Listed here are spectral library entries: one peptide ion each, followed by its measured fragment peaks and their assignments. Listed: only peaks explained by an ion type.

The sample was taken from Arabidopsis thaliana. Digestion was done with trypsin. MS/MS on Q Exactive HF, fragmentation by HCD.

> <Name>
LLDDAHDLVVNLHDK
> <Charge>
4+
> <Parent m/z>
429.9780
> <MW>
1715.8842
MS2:
110.072 = 77 imm H
147.113 = 17 y1
199.181 = 100 a2
227.175 = 16 b2
262.140 = 29 y2
399.199 = 66 y3
439.156 = 25 int(DDAH)
512.282 = 26 y4
626.324 = 67 y5
725.397 = 62 y6
745.866 = 15 y13^2
780.353 = 24 b7
ID confidence: 0.99

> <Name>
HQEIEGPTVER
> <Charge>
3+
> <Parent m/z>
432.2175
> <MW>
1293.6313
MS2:
102.055 = 26 imm E
110.072 = 100 imm H
175.119 = 76 y1
266.125 = 24 b2
301.168 = 24 y5^2
377.157 = 24 b3-H2O
395.165 = 37 b3
403.227 = 32 y3
504.277 = 71 y4
508.250 = 61 b4
658.352 = 34 y6
ID confidence: 0.99